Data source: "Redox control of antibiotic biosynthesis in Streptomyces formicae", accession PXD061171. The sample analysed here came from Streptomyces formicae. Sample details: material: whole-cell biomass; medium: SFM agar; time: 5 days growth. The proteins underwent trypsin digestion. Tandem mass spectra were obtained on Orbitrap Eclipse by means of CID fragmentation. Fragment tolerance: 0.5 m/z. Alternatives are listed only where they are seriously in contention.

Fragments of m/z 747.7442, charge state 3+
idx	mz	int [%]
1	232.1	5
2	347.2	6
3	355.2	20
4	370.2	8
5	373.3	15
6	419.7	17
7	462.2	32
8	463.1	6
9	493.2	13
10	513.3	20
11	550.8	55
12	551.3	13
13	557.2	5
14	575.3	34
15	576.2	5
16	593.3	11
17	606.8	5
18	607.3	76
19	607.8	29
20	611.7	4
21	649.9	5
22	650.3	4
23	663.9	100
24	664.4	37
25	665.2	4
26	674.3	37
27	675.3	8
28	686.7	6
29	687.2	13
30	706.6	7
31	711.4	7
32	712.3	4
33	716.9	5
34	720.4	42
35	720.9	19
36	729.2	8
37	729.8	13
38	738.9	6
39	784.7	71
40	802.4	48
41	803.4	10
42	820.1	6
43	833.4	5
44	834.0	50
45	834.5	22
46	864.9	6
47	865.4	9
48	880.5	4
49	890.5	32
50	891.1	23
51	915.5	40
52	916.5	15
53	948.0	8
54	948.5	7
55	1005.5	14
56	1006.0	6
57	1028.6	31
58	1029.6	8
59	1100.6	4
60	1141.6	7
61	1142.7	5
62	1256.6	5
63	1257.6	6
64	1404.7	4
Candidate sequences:
- [TMTpro]-AHPEVFDILLQVLDDGR, high, 90%
- [TMTpro]-AHPEVFDLLLQVLDDGR, very low, 5%
Mass alone cannot separate the I and L versions.
PTMs: a TMTpro tag on the N-terminus
Precursor mass error: -0.8 ppm
Intensity explained: 72%
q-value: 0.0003
From protein: Chaperone protein ClpB (clpB, A0A291QCB4)
Residues: 688-704
Order not shown by the fragments: A1-H2, P3-E4, G16-R17
Assigned peaks (first sequence):
232.1 y2
347.2 y3
370.2 b4^2+
419.7 b5^2+
462.2 y4
463.1 y4 13C
493.2 b6^2+
513.3 b2
550.8 b7^2+
557.2 y5-H2O
575.3 y5
576.2 y5 13C
607.3 b8^2+
663.9 b9^2+
674.3 y6
675.3 y6 13C
720.4 b10^2+
784.7 b11^2+
802.4 y7
803.4 y7 13C
834.0 b12^2+
865.4 y15^2+
890.5 b13^2+
915.5 y8
916.5 y8 13C
948.0 b14^2+
1005.5 b15^2+
1028.6 y9
1029.6 y9 13C
1100.6 b7
1141.6 y10
1142.7 y10 13C
1256.6 y11